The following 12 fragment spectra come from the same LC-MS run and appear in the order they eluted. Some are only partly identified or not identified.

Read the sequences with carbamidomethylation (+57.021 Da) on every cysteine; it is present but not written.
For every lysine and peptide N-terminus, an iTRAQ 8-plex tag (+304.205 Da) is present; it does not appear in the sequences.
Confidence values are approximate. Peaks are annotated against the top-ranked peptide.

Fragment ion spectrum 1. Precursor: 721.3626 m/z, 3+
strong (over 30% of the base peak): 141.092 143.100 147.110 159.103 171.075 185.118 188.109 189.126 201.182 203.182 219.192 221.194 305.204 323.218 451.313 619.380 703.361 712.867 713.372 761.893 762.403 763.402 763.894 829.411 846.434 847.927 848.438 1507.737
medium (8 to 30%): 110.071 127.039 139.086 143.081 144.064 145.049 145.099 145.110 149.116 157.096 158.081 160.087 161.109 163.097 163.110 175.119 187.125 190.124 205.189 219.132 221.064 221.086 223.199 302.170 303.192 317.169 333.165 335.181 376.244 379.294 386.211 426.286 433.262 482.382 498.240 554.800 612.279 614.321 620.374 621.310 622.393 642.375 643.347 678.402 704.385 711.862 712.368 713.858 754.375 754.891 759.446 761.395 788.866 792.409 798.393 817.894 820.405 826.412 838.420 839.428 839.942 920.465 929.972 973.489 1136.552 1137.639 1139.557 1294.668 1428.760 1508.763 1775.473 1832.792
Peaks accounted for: none
Peptide: unidentified
Measured neutral mass: 2161.066 Da

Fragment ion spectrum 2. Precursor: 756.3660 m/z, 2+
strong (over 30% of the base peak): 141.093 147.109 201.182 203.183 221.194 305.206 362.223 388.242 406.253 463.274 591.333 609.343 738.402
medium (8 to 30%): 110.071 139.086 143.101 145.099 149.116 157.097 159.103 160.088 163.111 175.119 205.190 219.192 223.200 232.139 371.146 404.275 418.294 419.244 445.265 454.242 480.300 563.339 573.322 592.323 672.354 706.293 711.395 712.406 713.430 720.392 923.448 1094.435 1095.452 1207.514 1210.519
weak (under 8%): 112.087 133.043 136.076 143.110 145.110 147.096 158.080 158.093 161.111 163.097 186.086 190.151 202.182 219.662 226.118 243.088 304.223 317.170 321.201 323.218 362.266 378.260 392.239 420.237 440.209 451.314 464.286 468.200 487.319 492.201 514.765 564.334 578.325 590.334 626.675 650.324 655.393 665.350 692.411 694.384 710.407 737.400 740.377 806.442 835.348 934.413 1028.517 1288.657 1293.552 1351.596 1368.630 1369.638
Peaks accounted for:
y1 +R: 175.119
y2 +G: 232.139
y6: 706.293
y7 +E: 835.348
y8 +V: 934.413
y9 +C: 1094.435
b1 +L: 418.294
b2 +C: 578.325
b4 +VE: 806.442
y1-NH3: 158.093
imm R-NH3: 112.087
imm C(cam): 133.043
Peptide: LCVEGQCEGR
How sure: 80%
Close rivals: something unlisted, probability 20%
Measured neutral mass: 1510.717 Da

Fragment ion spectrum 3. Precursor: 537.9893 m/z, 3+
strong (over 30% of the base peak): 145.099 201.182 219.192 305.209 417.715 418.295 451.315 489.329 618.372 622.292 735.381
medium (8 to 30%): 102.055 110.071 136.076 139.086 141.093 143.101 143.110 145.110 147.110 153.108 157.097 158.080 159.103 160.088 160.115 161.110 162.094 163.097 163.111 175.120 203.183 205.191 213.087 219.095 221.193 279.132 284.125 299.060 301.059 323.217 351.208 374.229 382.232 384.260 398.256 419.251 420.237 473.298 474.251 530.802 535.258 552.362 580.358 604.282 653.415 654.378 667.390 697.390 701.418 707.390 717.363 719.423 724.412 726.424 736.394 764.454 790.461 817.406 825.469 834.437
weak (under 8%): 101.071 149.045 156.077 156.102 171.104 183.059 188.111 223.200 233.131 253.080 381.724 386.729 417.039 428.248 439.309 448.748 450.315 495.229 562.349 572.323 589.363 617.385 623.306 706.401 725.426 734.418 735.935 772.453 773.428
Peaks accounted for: none
Peptide: no reliable match
Measured neutral mass: 1610.946 Da

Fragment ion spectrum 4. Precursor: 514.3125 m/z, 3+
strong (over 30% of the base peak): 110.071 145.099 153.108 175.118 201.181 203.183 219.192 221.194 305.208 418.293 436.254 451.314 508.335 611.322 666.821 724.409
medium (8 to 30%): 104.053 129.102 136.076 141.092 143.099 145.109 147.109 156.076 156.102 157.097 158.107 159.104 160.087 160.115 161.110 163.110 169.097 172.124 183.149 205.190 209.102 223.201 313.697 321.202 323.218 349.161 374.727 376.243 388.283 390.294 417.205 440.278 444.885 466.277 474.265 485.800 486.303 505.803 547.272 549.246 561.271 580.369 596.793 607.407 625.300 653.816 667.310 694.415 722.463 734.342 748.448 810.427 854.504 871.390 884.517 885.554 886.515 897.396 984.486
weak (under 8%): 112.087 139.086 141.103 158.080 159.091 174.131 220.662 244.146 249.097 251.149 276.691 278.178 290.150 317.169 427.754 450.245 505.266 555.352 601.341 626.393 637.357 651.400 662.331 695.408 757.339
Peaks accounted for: none
Peptide: not identified
Measured neutral mass: 1539.916 Da

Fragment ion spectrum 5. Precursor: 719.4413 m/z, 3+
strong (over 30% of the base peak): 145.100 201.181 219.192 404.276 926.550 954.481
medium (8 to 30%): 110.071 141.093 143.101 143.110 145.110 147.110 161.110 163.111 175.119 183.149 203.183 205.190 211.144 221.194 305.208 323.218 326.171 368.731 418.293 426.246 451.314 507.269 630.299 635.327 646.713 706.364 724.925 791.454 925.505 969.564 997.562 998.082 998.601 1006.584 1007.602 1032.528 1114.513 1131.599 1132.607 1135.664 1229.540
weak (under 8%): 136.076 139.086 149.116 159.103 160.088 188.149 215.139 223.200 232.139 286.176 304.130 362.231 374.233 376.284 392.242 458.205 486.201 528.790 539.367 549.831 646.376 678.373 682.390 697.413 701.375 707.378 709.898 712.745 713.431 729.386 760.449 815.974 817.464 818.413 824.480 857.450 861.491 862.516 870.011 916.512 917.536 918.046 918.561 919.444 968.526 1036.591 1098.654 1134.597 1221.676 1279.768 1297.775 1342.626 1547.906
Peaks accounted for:
y1 +K: 451.314
y3^2 +RE: 368.731
y4^2 +D: 426.246
y9^2: 870.011
b1 +I: 418.293
b4^2 +KLN: 539.367
y9-NH3^2: 861.491
precursor-H2O^3: 713.431
cleaved tag: 305.208
Peptide: IKLNVEDREK
How sure: 50%
Close rivals: something unlisted, probability 50%
Measured neutral mass: 2155.302 Da

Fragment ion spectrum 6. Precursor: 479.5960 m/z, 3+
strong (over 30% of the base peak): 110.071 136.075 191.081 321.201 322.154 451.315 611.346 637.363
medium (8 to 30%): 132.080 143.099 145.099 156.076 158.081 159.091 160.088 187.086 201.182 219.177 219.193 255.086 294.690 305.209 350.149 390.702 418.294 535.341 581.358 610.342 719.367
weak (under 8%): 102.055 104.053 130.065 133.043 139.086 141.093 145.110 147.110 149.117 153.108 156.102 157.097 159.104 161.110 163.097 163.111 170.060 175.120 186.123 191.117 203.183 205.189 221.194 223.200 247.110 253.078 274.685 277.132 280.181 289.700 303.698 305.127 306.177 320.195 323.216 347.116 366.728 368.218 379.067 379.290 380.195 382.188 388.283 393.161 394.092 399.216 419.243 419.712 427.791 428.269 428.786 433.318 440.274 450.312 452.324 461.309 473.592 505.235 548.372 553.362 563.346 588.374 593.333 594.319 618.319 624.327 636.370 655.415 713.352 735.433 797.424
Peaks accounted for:
y1 +R: 175.120
y4 +ENS: 505.235
y5 +L: 618.319
y6 +T: 719.367
b1 +L: 418.294
b2 +Y: 581.358
y7-H2O^2: 419.712
b2-H2O: 563.346
a2: 553.362
precursor-H2O^3: 473.592
imm E: 102.055
imm H: 110.071
imm Y: 136.075
cleaved tag: 305.209
Peptide: LYHTLENSR
How sure: 40%
Close rivals: something unlisted, probability 60%
Measured neutral mass: 1435.766 Da

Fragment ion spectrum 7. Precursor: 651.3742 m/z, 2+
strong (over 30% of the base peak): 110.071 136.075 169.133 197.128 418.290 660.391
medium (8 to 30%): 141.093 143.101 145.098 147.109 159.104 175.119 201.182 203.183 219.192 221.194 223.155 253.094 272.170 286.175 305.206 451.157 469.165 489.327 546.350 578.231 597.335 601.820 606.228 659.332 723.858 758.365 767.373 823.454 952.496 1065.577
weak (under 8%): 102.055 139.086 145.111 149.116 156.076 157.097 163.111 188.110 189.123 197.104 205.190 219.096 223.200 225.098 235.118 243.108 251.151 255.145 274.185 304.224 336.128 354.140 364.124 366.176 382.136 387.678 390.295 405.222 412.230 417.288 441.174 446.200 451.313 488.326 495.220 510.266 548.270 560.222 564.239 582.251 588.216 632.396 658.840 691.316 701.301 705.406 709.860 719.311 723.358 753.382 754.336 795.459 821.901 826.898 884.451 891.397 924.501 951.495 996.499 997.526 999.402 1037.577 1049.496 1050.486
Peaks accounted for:
y1 +R: 175.119
y2 +P: 272.170
y5 +VPE: 597.335
y8 +ATD: 884.451
b1 +L: 418.290
b2 +A: 489.327
b4 +TD: 705.406
y2-NH3: 255.145
a1: 390.295
imm E: 102.055
Peptide: LATDVPEPR
How sure: 45%
Close rivals: something unlisted, probability 55%
Measured neutral mass: 1300.734 Da

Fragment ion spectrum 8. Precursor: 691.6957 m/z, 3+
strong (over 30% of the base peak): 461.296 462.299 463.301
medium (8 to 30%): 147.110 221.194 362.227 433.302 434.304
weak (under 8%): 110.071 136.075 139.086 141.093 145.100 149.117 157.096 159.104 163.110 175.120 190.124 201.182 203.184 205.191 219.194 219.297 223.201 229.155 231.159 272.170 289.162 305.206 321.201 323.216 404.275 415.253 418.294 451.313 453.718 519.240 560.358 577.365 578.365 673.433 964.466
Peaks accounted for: none
Peptide: unknown
Measured neutral mass: 2072.065 Da

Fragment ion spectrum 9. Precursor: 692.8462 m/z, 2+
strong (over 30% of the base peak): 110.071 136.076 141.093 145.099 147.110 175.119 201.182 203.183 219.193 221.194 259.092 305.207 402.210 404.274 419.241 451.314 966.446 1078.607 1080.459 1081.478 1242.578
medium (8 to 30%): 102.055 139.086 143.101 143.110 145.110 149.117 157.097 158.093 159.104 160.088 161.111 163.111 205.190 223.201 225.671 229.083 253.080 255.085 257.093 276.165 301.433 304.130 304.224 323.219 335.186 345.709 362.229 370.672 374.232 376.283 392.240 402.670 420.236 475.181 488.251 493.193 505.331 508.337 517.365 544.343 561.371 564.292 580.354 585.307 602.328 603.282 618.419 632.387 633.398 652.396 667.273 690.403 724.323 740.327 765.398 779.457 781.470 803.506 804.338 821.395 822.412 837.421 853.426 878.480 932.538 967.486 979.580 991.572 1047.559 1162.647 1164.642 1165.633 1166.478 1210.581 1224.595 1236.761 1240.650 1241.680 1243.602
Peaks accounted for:
y1 +R: 175.119
y3 +PF: 419.241
y6 +CLE: 821.395
b1 +G: 362.229
b3 +SD: 564.292
b4 +C: 724.323
b5 +L: 837.421
b6 +E: 966.446
b8 +PF: 1210.581
y1-NH3: 158.093
y3-NH3: 402.210
imm E: 102.055
Peptide: GSDCLEPFR
How sure: 70%
Close rivals: something unlisted, probability 30%
Measured neutral mass: 1383.678 Da

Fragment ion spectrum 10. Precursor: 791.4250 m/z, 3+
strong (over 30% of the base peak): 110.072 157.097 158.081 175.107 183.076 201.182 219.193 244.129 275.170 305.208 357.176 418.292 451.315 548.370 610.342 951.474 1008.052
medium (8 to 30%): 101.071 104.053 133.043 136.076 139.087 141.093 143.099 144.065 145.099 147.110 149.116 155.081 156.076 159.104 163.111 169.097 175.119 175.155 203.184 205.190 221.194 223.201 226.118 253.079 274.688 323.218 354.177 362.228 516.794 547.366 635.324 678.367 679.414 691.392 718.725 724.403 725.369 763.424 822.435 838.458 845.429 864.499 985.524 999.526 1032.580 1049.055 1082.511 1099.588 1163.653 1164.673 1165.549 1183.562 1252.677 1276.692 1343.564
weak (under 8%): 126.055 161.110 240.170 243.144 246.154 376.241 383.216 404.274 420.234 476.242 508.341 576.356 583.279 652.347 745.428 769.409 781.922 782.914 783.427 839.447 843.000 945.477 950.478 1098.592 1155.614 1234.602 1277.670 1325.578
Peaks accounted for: none
Peptide: unknown
Measured neutral mass: 2371.253 Da

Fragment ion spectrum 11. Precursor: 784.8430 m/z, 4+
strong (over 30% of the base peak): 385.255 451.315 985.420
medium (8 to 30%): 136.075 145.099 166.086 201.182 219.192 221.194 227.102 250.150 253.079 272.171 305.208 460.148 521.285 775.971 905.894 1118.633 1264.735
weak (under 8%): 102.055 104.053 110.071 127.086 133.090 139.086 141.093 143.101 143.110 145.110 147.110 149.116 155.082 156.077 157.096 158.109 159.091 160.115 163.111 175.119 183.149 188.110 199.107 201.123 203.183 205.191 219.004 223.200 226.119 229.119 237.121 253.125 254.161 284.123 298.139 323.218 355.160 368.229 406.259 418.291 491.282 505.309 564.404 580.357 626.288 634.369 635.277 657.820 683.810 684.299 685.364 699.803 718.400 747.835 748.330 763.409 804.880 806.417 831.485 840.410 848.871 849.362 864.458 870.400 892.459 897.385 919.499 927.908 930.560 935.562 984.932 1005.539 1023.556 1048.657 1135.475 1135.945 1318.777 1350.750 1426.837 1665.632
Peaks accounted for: none
Peptide: unidentified
Measured neutral mass: 3135.343 Da

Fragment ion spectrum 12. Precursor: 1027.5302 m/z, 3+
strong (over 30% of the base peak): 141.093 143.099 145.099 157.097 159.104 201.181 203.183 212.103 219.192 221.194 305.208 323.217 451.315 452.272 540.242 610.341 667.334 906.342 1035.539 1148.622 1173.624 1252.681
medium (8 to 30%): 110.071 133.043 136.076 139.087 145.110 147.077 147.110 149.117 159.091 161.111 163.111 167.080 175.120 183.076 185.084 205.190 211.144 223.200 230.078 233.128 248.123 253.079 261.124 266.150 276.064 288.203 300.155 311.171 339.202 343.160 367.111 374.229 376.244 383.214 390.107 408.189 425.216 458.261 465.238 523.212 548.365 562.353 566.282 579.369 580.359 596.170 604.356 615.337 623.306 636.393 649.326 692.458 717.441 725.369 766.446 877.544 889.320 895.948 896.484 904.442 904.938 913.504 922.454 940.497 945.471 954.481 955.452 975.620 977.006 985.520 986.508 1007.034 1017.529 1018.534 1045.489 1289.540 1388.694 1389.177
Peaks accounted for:
y1 +K: 451.315
y2 +E: 580.359
y3 +W: 766.446
y4 +F: 913.504
y6 +PY: 1173.624
y11^2: 1018.534
b2 +FY: 615.337
b6: 1045.489
b8 +ED: 1289.540
b10^2 +KS: 904.938
b11^2 +V: 954.481
y2-H2O: 562.353
y4-NH3: 896.484
b10-H2O^2: 895.948
b11-H2O^2: 945.471
imm Y: 136.076
imm W: 159.091
Peptide: FYSNNDEDKSVPYFWEK
How sure: 90%
Share of listed intensity explained: 15%; Protein: Elongation factor 1-gamma (C7M84_022687, A0A3R7NDA8); Measured neutral mass: 3079.569 Da

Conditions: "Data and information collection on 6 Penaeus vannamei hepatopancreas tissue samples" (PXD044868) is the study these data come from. The material is from Penaeus vannamei. Recorded for this sample: material: hepatopancreas; treatment: white spot syndrome virus infection; time: 12 h post infection. Proteolytic enzyme: trypsin. Data acquired on Q Exactive HF.